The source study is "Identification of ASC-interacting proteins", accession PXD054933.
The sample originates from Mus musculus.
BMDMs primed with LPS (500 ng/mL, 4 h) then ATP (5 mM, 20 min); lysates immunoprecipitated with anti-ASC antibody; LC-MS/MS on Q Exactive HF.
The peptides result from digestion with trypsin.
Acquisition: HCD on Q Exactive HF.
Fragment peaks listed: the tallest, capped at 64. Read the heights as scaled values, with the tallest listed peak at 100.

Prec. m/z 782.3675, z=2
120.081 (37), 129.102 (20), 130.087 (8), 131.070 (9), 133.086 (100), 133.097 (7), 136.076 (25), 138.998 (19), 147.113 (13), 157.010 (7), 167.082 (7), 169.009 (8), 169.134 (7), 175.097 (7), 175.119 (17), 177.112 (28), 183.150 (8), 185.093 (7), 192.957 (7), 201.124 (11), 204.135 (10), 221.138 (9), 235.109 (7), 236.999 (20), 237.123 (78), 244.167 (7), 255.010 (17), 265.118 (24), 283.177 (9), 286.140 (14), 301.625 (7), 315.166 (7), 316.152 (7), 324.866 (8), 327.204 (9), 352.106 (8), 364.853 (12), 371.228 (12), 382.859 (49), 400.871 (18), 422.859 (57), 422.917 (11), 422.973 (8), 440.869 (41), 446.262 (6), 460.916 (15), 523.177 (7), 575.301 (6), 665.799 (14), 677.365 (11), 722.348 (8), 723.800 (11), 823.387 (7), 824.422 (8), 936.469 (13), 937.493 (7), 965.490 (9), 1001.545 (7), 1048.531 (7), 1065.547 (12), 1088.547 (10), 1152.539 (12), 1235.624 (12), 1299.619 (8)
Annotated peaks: 147.113: y1+, 204.135: y2+, 446.262: y4+, 575.301: y5+, 722.348: y6+, 823.387: y7+, 936.469: y8+, 1152.539: y10+, 1299.619: y11+, 265.118: b2+, 129.102: y1-H2O+, 130.087: y1-NH3+, 315.166: y3-H2O+, 316.152: y3-NH3+, 1088.547: y10-CH4SO+, 1235.624: y11-CH4SO+, 237.123: a2+, 120.081: immonium F, 136.076: immonium Y
Best hit: TYFSELTM[Oxidation]ELEGK (prob. 99%)
Modified residues: oxidation on M8 | Molecular formula: C69H106N14O25S | Theoretical neutral mass: 1562.7174 Da | Precursor mass error: +1.9 ppm | From protein: Microtubule-actin cross-linking factor 1, isoforms 1/2/3/4 (Macf1, Q9QXZ0) | Location: 720-732 | Organism: Mus musculus | Stretches of unproven order: T1-Y2, S4-E5, L10-E11